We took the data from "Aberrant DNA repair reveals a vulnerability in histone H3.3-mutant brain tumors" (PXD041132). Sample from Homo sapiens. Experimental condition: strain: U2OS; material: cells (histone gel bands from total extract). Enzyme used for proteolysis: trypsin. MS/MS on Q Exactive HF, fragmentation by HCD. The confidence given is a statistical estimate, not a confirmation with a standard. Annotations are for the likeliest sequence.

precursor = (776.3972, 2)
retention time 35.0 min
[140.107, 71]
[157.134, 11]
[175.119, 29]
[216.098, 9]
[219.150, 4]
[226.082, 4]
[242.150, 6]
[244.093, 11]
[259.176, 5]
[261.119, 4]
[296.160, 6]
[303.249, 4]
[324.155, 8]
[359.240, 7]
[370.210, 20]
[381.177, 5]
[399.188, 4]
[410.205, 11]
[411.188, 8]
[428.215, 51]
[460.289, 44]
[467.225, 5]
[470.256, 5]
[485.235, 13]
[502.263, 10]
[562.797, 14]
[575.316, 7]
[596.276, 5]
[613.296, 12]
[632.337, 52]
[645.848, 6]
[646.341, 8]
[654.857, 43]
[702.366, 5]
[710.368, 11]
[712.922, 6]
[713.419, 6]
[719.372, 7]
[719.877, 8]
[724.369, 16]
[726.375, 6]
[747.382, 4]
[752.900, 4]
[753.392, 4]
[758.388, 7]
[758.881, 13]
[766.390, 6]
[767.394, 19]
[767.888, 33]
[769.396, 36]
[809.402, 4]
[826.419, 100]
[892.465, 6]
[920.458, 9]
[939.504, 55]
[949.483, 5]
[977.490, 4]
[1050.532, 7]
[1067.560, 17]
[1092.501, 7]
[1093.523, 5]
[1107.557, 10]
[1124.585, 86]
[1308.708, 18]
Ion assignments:
* 175.119 = y(1)
* 216.098 = a(2)
* 226.082 = b(2)-H2O
* 242.150 = internal K[+56.0262]G
* 244.093 = b(2)
* 359.240 = y(2)
* 370.210 = internal K[+56.0262]GQ
* 410.205 = b(3)-H2O
* 411.188 = b(3)-NH3
* 428.215 = b(3)
* 460.289 = y(3)
* 467.225 = b(4)-H2O
* 470.256 = y(8)^2
* 485.235 = b(4)
* 562.797 = y(10)^2
* 575.316 = y(4)
* 596.276 = b(5)-NH3
* 613.296 = b(5)
* 632.337 = y(5)
* 645.848 = y(11)-H2O^2
* 646.341 = y(11)-NH3^2
* 654.857 = y(11)^2
* 710.368 = y(12)-H2O^2
* 719.372 = y(12)^2
* 719.877 = y(12)^2 13C
* 726.375 = b(6)
* 767.394 = p-H2O^2
* 767.888 = p-NH3^2
* 769.396 = y(6)
* 809.402 = y(7)-NH3
* 826.419 = y(7)
* 892.465 = a(8)
* 920.458 = b(8)
* 939.504 = y(8)
* 949.483 = a(9)
* 977.490 = b(9)
* 1050.532 = y(9)-NH3
* 1067.560 = y(9)
* 1092.501 = b(10)
* 1107.557 = y(10)-NH3
* 1124.585 = y(10)
* 1308.708 = y(11)
Putative peptide: NEK[+56.0262]GQLGHGDTK[+56.0262]R - probable, 90%
Chemical formula: C64H106N22O23; Calculated monoisotopic mass: 1550.7801 Da; Error: -0.2 ppm; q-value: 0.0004; Source protein: Protein RCC2 (RCC2, Q9P258); Observed mass: 1550.780 Da